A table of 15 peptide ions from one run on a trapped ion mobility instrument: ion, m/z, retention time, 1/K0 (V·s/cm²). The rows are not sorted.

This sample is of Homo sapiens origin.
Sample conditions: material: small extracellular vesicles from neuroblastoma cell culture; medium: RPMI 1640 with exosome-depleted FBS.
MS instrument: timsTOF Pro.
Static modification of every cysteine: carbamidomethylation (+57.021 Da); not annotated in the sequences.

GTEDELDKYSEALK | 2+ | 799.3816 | 27.6 min | 1.101
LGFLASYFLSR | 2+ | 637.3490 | 50.8 min | 0.958
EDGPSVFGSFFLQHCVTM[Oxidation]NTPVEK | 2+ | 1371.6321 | 45.1 min | 1.349
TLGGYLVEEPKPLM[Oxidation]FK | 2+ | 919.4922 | 37.1 min | 1.196
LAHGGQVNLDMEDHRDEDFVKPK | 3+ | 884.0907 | 20.4 min | 1.064
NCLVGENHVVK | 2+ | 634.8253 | 13.1 min | 0.957
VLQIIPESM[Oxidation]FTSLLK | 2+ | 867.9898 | 51.9 min | 1.128
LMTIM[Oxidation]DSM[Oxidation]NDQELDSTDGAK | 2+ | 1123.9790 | 26.7 min | 1.192
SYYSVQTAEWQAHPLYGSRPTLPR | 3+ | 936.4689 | 32.9 min | 1.073
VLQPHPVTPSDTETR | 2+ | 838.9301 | 15.9 min | 1.069
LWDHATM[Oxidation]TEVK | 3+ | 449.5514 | 15.5 min | 0.780
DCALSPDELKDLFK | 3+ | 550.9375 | 44.4 min | 0.852
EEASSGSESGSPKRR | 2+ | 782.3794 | 9.6 min | 1.069
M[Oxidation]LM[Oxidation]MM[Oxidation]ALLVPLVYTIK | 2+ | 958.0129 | 57.7 min | 1.148
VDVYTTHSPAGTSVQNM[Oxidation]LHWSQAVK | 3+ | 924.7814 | 28.6 min | 1.053